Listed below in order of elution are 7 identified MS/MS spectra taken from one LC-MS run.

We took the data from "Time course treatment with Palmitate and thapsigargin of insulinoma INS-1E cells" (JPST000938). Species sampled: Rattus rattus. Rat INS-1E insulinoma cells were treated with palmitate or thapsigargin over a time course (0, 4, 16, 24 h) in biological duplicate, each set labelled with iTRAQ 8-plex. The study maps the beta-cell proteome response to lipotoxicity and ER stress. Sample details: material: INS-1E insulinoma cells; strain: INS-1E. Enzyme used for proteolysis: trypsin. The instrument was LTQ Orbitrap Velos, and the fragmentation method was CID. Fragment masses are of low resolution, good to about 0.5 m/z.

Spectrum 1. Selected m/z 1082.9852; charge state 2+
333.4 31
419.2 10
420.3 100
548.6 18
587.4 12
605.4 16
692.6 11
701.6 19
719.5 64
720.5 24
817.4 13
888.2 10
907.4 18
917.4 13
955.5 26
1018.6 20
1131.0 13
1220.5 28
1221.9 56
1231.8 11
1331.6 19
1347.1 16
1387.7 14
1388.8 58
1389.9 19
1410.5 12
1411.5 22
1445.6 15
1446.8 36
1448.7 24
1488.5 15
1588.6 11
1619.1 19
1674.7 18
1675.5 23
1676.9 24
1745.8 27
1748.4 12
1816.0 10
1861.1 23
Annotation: [(333.4, "y_3"), (1220.5, "y_13"), (1446.8, "y_15"), (1674.7, "y_18"), (1745.8, "y_19"), (420.3, "b_1"), (548.6, "b_3"), (605.4, "b_4"), (719.5, "b_5"), (1131.0, "b_9"), (1388.8, "b_11"), (1445.6, "b_12"), (1018.6, "y_11-NH3"), (1331.6, "y_14-H2O"), (587.4, "b_4-H2O"), (701.6, "b_5-H2O"), (1816.0, "b_17-NH3"), (917.4, "a_7"), (1231.8, "a_10"), (1389.9, "b_11 M+1"), (1675.5, "y_18 M+1")]
Peptide: [iTRAQ8plex]-DAGGNPEGQEEGSGGGESAR
Match confidence: 99%
Could also be: none close
Elemental formula: C77[13C]7H133N28[15N]O38
Share of listed intensity explained: 62%
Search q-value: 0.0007

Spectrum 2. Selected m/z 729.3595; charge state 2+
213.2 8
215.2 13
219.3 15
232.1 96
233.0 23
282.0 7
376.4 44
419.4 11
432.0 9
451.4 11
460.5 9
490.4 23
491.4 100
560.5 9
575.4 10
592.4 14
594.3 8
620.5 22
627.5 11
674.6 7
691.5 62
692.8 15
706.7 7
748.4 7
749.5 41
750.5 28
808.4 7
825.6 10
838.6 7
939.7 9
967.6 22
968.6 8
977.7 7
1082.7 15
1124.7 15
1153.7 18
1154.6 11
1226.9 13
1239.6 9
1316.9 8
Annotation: [(232.1, "y_2"), (838.6, "y_8"), (967.6, "y_9"), (1082.7, "y_10"), (376.4, "b_1"), (491.4, "b_2"), (620.5, "b_3"), (749.5, "b_4"), (215.2, "y_2-NH3"), (594.3, "y_6-H2O"), (691.5, "y_7-H2O"), (592.4, "a_3"), (968.6, "y_9 M+1")]
Peptide: [iTRAQ8plex]-ADEEPPPADGR
Match confidence: 95%
Could also be: none close
Elemental formula: C54[13C]7H96N17[15N]O23
Share of listed intensity explained: 59%
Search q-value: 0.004

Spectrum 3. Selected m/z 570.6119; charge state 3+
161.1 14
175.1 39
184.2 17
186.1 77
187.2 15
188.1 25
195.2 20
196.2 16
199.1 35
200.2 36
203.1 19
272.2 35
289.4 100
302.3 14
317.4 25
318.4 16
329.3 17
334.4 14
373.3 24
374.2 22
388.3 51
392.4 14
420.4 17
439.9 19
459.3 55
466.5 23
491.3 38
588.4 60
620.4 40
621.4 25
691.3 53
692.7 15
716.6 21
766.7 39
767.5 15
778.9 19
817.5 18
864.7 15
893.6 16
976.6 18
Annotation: [(175.1, "y_1"), (289.4, "y_2"), (388.3, "y_3"), (459.3, "y_4"), (588.4, "y_5"), (716.6, "y_6"), (817.5, "y_7"), (420.4, "b_1"), (491.3, "b_2"), (620.4, "b_3"), (893.6, "b_6"), (272.2, "y_2-NH3"), (392.4, "a_1")]
Peptide: [iTRAQ8plex]-DAEASDTQEAVNR
Match confidence: 99%
Could also be: none close
Elemental formula: C61[13C]7H112N21[15N]O29
Share of listed intensity explained: 44%
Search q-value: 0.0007

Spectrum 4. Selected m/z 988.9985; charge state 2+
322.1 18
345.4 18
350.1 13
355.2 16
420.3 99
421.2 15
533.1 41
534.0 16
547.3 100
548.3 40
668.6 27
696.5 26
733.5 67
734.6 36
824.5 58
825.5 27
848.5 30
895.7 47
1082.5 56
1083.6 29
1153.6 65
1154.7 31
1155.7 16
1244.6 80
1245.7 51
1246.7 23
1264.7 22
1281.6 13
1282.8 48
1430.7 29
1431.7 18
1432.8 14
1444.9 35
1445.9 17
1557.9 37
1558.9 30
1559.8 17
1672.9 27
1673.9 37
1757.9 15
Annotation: [(547.3, "y_5"), (733.5, "y_7"), (848.5, "y_8"), (1082.5, "y_10"), (1153.6, "y_11"), (1281.6, "y_12"), (1444.9, "y_13"), (1557.9, "y_14"), (420.3, "b_1"), (696.5, "b_3"), (824.5, "b_4"), (895.7, "b_5"), (1244.6, "b_8"), (1430.7, "b_10"), (1264.7, "y_12-NH3"), (1672.9, "b_13-NH3"), (668.6, "a_3"), (421.2, "b_1 M+1"), (548.3, "y_5 M+1"), (734.6, "y_7 M+1"), (825.5, "b_4 M+1"), (1083.6, "y_10 M+1"), (1154.7, "y_11 M+1"), (1245.7, "b_8 M+1"), (1431.7, "b_10 M+1"), (1445.9, "y_13 M+1"), (1558.9, "y_14 M+1")]
Peptide: [iTRAQ8plex]-DLYQASFDADSATLR
Match confidence: 99%
Could also be: none close
Elemental formula: C79[13C]7H133N22[15N]O30
Share of listed intensity explained: 79%
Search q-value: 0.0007

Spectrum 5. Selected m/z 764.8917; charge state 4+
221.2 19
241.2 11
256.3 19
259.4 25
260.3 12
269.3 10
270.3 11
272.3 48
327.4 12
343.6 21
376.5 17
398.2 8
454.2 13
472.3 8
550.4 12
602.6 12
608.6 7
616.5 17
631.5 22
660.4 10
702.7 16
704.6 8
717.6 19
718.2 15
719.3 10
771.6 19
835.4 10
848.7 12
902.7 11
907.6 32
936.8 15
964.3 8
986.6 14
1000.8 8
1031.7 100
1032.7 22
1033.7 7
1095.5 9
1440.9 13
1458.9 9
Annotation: [(602.6, "y_5"), (717.6, "y_6"), (376.5, "b_1"), (631.5, "b_4"), (702.7, "b_5"), (902.7, "b_7"), (1031.7, "b_8"), (472.3, "y_4-NH3"), (907.6, "y_18-H2O++"), (1032.7, "b_8 M+1")]
Peptide: [iTRAQ8plex]-ALAAAAEEPPPADTPAASVSAFDLGEQR
Match confidence: 90%
Could also be: none close
Elemental formula: C126[13C]7H210N35[15N]O46
Share of listed intensity explained: 39%
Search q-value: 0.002

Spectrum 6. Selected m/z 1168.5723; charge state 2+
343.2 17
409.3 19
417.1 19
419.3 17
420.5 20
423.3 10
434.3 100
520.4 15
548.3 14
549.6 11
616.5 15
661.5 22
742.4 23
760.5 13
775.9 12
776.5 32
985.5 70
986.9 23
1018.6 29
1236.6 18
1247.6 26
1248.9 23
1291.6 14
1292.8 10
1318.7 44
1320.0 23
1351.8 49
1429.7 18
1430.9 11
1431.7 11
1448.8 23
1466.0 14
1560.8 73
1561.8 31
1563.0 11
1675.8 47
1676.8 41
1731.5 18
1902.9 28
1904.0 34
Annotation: [(409.3, "y_3"), (742.4, "y_6"), (985.5, "y_8"), (1247.6, "y_10"), (1318.7, "y_11"), (1560.8, "y_13"), (1675.8, "y_14"), (1902.9, "y_16"), (434.3, "b_1"), (548.3, "b_2"), (661.5, "b_3"), (776.5, "b_4"), (1018.6, "b_6"), (1236.6, "b_8"), (1351.8, "b_9"), (1466.0, "b_10"), (1429.7, "y_12-H2O"), (1448.8, "b_10-NH3"), (520.4, "a_2"), (1561.8, "y_13 M+1"), (1676.8, "y_14 M+1"), (1904.0, "y_16 M+1")]
Peptide: [iTRAQ8plex]-ENIDIEAFDNEYGLAYR
Match confidence: 99%
Could also be: none close
Elemental formula: C97[13C]7H154N25[15N]O35
Share of listed intensity explained: 74%
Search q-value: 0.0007

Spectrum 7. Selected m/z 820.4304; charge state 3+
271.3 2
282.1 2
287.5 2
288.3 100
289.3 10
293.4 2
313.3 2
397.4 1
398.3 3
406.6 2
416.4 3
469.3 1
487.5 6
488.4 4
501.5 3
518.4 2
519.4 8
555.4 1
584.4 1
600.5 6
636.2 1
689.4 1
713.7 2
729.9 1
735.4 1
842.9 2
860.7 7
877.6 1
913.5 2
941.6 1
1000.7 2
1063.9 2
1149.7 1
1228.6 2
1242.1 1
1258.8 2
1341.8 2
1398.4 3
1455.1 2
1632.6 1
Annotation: [(288.3, "y_2"), (416.4, "y_3"), (487.5, "y_4"), (600.5, "y_5"), (1258.8, "y_11"), (519.4, "b_2"), (860.7, "b_5"), (398.3, "y_3-H2O"), (501.5, "b_2-H2O")]
Peptide: [iTRAQ8plex]-TLPPFPDEDDSNNILAQIR
Match confidence: 99%
Could also be: none close
Elemental formula: C101[13C]7H171N28[15N]O36
Share of listed intensity explained: 70%
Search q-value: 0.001